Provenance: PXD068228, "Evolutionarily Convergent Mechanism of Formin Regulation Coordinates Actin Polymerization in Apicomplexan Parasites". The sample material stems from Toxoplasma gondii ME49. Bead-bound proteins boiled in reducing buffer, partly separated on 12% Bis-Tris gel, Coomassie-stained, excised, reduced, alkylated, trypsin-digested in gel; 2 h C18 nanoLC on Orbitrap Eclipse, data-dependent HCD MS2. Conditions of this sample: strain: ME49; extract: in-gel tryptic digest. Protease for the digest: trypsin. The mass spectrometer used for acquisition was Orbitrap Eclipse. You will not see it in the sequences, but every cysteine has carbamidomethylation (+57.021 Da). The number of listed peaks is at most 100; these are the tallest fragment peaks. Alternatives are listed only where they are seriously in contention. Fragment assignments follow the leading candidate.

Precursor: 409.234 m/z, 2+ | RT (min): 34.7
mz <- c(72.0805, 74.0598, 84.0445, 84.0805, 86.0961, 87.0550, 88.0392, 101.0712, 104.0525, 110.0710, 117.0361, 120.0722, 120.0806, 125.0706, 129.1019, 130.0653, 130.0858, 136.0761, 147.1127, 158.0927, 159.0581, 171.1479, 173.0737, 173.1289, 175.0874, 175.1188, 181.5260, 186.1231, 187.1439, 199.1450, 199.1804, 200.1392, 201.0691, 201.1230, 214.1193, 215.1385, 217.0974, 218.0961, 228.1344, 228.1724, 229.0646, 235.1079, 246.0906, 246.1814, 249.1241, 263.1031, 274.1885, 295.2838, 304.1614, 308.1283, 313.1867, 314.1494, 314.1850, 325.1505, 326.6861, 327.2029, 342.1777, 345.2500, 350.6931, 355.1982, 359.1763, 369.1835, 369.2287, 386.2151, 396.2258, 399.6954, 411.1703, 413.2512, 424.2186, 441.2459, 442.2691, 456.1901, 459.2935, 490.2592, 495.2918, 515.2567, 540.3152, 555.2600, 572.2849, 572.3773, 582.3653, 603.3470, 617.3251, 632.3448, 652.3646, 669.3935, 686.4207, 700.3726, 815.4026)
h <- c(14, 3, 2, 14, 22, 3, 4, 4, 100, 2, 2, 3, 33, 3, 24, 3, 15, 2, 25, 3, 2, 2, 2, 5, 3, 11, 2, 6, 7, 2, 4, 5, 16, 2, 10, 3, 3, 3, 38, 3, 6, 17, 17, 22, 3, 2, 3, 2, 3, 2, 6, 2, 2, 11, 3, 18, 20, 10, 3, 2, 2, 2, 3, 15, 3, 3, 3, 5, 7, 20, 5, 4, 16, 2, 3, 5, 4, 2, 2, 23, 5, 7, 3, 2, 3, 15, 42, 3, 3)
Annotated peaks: 147.1127 = y1 | 246.1814 = y2 | 345.2500 = y3 | 459.2935 = y4 | 572.3773 = y5 | 686.4207 = y6 | 246.0906 = b2 | 359.1763 = b3 | 572.2849 = b5 | 129.1019 = y1-H2O | 130.0858 = y1-NH3 | 228.1724 = y2-H2O | 442.2691 = y4-NH3 | 669.3935 = y6-NH3 | 229.0646 = b2-NH3 | 456.1901 = b4-NH3 | 555.2600 = b5-NH3 | 218.0961 = a2 | 171.1479 = VV-CO internal | 186.1231 = NV-CO internal | 199.1450 = VV internal | 200.1392 = NL-CO internal | 214.1193 = NV internal | 228.1344 = NL internal | 313.1867 = NVV internal | 327.2029 = LNV internal | 342.1777 = NLN internal | 441.2459 = NLNV internal | 72.0805 = immonium V | 84.0805 = immonium K-NH3 | 86.0961 = immonium L/I | 87.0550 = immonium N | 104.0525 = immonium M
Candidate: MNLNVVK (99%)
Backbone bonds with an ion: 6 of 6 | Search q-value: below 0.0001 | Protein: RNA recognition motif-containing protein (TGME49_236540, S8EZK4) | Protein positions: 161-167 | Precursor neutral mass: 816.453 Da | Stretches of unproven order: none